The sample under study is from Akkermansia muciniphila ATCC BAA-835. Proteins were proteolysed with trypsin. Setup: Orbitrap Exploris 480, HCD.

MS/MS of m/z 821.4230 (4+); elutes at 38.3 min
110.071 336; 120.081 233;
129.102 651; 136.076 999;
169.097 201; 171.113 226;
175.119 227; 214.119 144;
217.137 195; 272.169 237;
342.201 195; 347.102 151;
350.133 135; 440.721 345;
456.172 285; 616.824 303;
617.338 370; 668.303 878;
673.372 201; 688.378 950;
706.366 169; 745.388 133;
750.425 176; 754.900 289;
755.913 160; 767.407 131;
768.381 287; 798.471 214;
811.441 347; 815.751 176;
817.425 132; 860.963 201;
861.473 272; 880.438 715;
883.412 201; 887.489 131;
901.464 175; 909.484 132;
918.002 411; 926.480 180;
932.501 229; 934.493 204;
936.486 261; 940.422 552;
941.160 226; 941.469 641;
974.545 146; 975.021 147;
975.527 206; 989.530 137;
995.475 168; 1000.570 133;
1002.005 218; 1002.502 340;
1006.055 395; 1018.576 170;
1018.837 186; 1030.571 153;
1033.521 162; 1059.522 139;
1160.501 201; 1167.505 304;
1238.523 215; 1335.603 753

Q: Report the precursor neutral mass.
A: Neutral mass = 4 × (m/z − 1.00728) = 3281.663 Da.

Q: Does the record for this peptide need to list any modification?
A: No, none to report.

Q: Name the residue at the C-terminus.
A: R = arginine.

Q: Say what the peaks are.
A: 120.081 -> F immonium, 136.076 -> Y immonium, 169.097 -> int. AP, 175.119 -> y1, 214.119 -> int. VN, 350.133 -> int. DSF, 440.721 -> y7^2, 456.172 -> int. PAGDD, 616.824 -> b11^2, 617.338 -> b5, 668.303 -> y12^2, 673.372 -> b12^2, 688.378 -> b6, 754.900 -> b13^2, 767.407 -> b7-18, 811.441 -> b14^2, 860.963 -> b15^2, 880.438 -> y7, 901.464 -> b25^3, 909.484 -> b16-17^2, 918.002 -> b16^2, 932.501 -> b8, 974.545 -> b17^2, 989.530 -> b9, 995.475 -> y8, 1167.505 -> y10, 1238.523 -> y11, 1335.603 -> y12

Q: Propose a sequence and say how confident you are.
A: {"AFRELAPFGKDIYLVNLPAGDDPDSFMKR": "99%"}